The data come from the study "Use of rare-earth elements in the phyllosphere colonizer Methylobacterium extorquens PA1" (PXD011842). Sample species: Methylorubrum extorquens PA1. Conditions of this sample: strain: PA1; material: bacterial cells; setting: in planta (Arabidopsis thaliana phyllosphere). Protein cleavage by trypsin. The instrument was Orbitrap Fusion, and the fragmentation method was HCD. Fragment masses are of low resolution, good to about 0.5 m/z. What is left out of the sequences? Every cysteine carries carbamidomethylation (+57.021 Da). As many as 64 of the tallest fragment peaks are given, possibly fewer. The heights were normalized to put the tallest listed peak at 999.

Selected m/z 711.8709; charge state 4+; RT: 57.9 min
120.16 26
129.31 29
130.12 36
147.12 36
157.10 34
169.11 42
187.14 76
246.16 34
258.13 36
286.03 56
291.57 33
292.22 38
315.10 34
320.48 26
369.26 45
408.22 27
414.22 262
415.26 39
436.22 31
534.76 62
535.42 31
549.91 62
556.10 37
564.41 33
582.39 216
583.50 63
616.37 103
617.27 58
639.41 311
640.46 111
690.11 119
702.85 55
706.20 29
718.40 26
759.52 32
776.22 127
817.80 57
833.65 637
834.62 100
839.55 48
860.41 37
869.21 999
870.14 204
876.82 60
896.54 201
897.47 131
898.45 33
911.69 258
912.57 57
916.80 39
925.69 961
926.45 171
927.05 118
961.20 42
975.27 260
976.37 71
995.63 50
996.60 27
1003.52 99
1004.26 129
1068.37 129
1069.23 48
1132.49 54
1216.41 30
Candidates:
  LRQGLATRGDYFGDDALVGEAGPAPAVK 99%
Intensity explained: 65%; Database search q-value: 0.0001; Measured neutral mass: 2843.454 Da; Order not fixed by the main ion series: L1-Y11, V18-G19, A21-G22, P23-A24, P25-A26
Interpreted peaks:
120.16 26 imm(F)
129.31 29 ?
130.12 36 y1-17
147.12 36 y1
157.10 34 ?
169.11 42 ?
187.14 76 ?
246.16 34 y2
258.13 36 ?
286.03 56 ?
291.57 33 ?
292.22 38 ?
315.10 34 ?
320.48 26 ?
369.26 45 ?
408.22 27 ?
414.22 262 y4
415.26 39 y4 13C
436.22 31 ?
534.76 62 ?
535.42 31 ?
549.91 62 ?
556.10 37 ?
564.41 33 y6-18
582.39 216 y6
583.50 63 y6 13C
616.37 103 b11^2+
617.27 58 ?
639.41 311 y7 or b6
640.46 111 ?
690.11 119 b12^2+
702.85 55 ?
706.20 29 ?
718.40 26 b13^2+
759.52 32 ?
776.22 127 b14^2+
817.80 57 ?
833.65 637 b15^2+
834.62 100 ?
839.55 48 y9
860.41 37 ?
869.21 999 b16^2+
870.14 204 ?
876.82 60 ?
896.54 201 y10 or b8
897.47 131 ?
898.45 33 ?
911.69 258 ?
912.57 57 ?
916.80 39 ?
925.69 961 b17^2+
926.45 171 ?
927.05 118 ?
961.20 42 ?
975.27 260 y20^2+ or b18^2+
976.37 71 ?
995.63 50 y11
996.60 27 y11 13C
1003.52 99 b19^2+
1004.26 129 ?
1068.37 129 b20^2+
1069.23 48 ?
1132.49 54 ?
1216.41 30 ?